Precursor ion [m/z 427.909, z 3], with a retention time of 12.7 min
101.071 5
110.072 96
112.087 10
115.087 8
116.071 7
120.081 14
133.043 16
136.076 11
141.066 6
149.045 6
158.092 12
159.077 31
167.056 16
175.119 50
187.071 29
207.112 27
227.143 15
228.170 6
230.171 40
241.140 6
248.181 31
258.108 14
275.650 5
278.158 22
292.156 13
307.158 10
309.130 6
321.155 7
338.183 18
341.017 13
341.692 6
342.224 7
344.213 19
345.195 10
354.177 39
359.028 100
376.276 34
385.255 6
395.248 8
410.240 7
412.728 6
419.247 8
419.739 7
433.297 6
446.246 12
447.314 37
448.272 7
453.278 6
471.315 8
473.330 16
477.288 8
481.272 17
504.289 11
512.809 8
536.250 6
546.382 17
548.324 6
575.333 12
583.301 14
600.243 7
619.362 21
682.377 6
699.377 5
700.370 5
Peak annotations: 110.07 Imm-H; 159.08 a_2; 187.07 b_2; 230.17 cleaved tag; 258.11 b_3; 309.13 internal-GNH; 342.22 y_4^2; 376.28 y_1; 419.25 y_6-NH3^2; 447.31 y_2; 477.29 y_7^2; 512.81 y_8^2; 546.38 y_3; 548.32 y_9^2; 575.33 y_10-NH3^2
Proposed peptide: DAAAVGNHVAK[TMT6plex]
Estimated probability: 0.99
Modifications: a TMT 6/10/11-plex tag on K11
Formula: C52[13C]4H93N16[15N]O17
Monoisotopic mass: 1280.7040 Da
Explained intensity: 34%

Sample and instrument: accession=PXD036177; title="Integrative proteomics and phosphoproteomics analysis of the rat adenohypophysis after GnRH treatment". This sample is of Rattus norvegicus origin. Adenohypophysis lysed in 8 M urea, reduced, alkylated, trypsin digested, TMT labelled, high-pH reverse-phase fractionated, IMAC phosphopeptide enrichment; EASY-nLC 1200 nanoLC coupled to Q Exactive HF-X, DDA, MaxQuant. Sample details: material: adenohypophysis; multiplexed conditions: negative control and GnRH (gonadorelin) treated. The proteins had been digested by trypsin. MS/MS fragmentation: HCD.